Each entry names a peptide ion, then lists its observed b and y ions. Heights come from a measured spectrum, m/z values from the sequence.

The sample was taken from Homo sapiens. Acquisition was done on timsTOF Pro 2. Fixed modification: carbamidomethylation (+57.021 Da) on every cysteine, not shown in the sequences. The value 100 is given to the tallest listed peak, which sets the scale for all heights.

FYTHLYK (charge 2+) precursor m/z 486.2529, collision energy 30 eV
310.176[65] y2
412.187[100] b3
423.260[72] y3
549.246[49] b4
560.319[95] y4
661.367[53] y5
662.330[39] b5
824.430[61] y6

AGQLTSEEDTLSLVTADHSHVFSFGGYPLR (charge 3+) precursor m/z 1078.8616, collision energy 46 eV
257.124[100] b3
288.203[45] y2
370.208[39] b4
385.256[59] y3
471.256[75] b5
548.319[23] y4
558.288[90] b6
662.362[47] y6
683.849[36] y12++
687.331[41] b7
752.378[68] y13++
809.430[21] y7
816.373[49] b8
845.410[70] y15++
895.934[44] y16++
896.462[49] y8
931.400[12] b9
945.468[36] y17++
1002.010[43] y18++
1032.448[33] b10
1043.531[43] y9
1045.526[57] y19++
1102.068[44] y20++
1142.599[21] y10
1152.592[42] y21++
1170.061[44] b22++
1210.106[45] y22++
1274.627[51] y23++
1339.148[53] y24++
1366.690[27] y12
1382.664[37] y25++
1425.664[26] b27++
1433.188[19] y26++

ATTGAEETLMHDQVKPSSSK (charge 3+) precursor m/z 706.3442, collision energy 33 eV
402.198[69] b5
408.209[58] y4
505.262[95] y5
556.788[81] y10++
622.309[43] y11++
729.375[86] y13++
793.896[71] y14++
858.417[100] y15++
860.484[58] y8
893.936[44] y16++
922.446[73] y17++
972.970[48] y18++
975.511[38] y9
1112.569[46] y10

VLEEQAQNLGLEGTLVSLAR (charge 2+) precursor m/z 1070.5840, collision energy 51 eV
342.202[44] b3
359.240[65] y3
446.272[63] y4
471.245[83] b4
545.341[62] y5
599.304[40] b5
658.425[30] y6
670.341[40] b6
759.472[40] y7
798.399[55] b7
816.494[67] y8
912.442[78] b8
945.536[100] y9
1025.526[57] b9
1058.620[40] y10
1082.548[21] b10
1115.642[70] y11
1228.726[32] y12
1342.769[34] y13
1541.865[29] y15

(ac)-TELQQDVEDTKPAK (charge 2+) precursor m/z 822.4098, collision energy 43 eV
273.108[37] b2
315.203[39] y3
386.192[51] b3
443.298[54] y4
514.251[100] b4
544.345[48] y5
642.309[45] b5
659.372[44] y6
757.336[51] b6
788.415[28] y7
887.483[31] y8
1002.510[86] y9
1100.474[34] b9
1130.569[45] y10
1201.522[37] b10
1258.627[62] y11

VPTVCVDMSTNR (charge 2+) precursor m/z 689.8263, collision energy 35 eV
390.210[84] y3
477.242[100] y4
557.275[9] b5
608.282[24] y5
723.309[55] y6
822.377[72] y7
982.408[28] y8
1081.476[26] y9
1182.524[14] y10

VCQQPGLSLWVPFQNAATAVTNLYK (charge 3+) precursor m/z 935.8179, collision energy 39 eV
388.165[72] b3
516.224[53] b4
537.303[88] y4
638.351[71] y5
737.419[59] y6
769.404[85] y14++
783.382[65] b7
808.456[42] y7
818.938[67] y15++
870.414[46] b8
909.504[33] y8
980.541[44] y9
983.498[80] b9
1051.578[6] y10
1145.615[100] y21++
1165.621[27] y11
1169.577[40] b10
1268.646[22] b11
1293.680[22] y12
1440.748[65] y13

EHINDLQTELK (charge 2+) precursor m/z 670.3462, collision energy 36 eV
260.197[89] y2
267.109[27] b2
380.193[72] b3
490.287[84] y4
722.347[58] b6
731.430[100] y6
846.457[44] y7
951.453[39] b8
960.500[19] y8
1073.584[66] y9